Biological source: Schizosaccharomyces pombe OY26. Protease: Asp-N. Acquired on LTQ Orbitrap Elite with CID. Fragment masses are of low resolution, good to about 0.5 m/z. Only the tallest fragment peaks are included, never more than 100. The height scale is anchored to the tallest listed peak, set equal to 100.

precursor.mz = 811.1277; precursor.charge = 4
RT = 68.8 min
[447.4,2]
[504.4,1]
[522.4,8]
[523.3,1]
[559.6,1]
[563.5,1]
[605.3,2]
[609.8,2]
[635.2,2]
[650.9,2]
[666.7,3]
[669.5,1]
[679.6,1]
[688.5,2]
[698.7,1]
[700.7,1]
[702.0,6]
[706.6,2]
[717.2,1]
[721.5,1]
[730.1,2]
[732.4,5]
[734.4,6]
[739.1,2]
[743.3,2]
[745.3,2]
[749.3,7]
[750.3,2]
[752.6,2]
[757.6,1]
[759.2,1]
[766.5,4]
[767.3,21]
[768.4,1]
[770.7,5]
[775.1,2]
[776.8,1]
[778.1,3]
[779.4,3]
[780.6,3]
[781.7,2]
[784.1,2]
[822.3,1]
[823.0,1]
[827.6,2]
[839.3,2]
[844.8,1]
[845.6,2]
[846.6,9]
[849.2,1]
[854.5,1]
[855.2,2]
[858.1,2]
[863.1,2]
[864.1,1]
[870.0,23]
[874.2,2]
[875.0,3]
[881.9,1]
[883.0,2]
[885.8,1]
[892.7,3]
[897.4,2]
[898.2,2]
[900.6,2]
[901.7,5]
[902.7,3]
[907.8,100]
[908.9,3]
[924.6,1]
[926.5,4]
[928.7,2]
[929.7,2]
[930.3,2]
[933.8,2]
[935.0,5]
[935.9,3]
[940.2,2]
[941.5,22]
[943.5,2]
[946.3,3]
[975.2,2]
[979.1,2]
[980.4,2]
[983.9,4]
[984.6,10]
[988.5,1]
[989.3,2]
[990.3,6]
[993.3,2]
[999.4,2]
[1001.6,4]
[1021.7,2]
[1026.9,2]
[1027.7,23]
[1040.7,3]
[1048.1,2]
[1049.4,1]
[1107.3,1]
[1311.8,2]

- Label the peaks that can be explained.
  522.4 y5; 635.2 y6; 870.0 b24³⁺; 907.8 b25³⁺; 941.5 b26³⁺; 984.6 b27³⁺; 523.3 y5 13C

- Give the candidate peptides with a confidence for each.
  1. DMAAQARAFNESQKQATETKEEAAITEESG, probability 98%

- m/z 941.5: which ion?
  Ion: b26³⁺. m/z: 941.5. Corresponds to the first 26 residues (DMAAQARAFNESQKQATETKEEAAIT), charge 3+.

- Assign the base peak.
  m/z 907.8: b25³⁺, the first 25 residues (DMAAQARAFNESQKQATETKEEAAI), charge 3+.